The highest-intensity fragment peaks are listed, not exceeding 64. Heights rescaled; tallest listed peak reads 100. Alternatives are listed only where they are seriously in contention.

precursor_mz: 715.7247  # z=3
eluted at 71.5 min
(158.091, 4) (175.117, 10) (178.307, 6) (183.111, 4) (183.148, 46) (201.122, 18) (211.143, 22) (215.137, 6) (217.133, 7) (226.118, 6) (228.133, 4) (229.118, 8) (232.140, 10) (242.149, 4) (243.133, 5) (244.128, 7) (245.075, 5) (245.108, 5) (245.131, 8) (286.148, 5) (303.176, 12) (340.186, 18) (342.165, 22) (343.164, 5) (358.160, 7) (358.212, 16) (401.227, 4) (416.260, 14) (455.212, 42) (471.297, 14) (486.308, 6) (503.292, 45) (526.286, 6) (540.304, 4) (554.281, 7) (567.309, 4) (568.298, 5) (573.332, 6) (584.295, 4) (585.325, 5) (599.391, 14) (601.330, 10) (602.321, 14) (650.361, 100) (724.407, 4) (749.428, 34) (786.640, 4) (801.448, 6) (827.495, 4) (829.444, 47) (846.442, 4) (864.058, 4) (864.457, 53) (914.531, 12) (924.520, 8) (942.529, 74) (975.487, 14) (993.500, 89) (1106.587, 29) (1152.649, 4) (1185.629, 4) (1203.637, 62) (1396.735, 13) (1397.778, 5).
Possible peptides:
1. DLDKPFLLPIEDVFSIAGR, 0.99
Modifications: none; Elemental formula: C100H157N23O29; Theoretical neutral mass: 2144.1518 Da; Matched intensity: 85%; Backbone bonds with an ion: 13 of 18; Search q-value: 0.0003; Observed mass: 2144.152 Da; Order taken from the database: D1-L2, D3-L7
Explained peaks: 158.091 = y1-NH3, 175.117 = y1, 183.148 = internal LP-CO, 201.122 = a2, 211.143 = internal LP, 215.137 = internal IE-CO, 229.118 = b2, 232.140 = y2, 242.149 = internal IAG, 243.133 = internal IE, 244.128 = internal DK, 245.075 = internal ED, 286.148 = y3-NH3, 303.176 = y3, 340.186 = internal PIE, 358.160 = internal IED, 358.212 = internal PFL, 416.260 = y4, 455.212 = b4-NH3, 471.297 = internal PFLL, 486.308 = internal KPFL, 503.292 = y5, 554.281 = internal PIEDV, 602.321 = y11++, 650.361 = y6, 749.428 = y7, 801.448 = a7, 829.444 = b7, 846.442 = y8-H2O, 864.457 = y8, 914.531 = a8, 924.520 = b8-H2O, 942.529 = b8, 975.487 = y9-H2O, 993.500 = y9, 1106.587 = y10, 1185.629 = y11-H2O, 1203.637 = y11, 1396.735 = b12

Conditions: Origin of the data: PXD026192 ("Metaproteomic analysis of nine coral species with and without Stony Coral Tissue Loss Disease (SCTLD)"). Coral skeleton with tissue was lysed in 5% SDS by brushing and tip sonication, then reduced (DTT), alkylated (CAA) and trypsin-digested on micro S-traps; label-free bottom-up LC-MS/MS on an Orbitrap Fusion Lumos. The sample: organism: Dichocoenia stokesii; material: coral nubbin (tissue with skeleton). The peptides result from digestion with trypsin. Spectra were acquired on Orbitrap Fusion Lumos.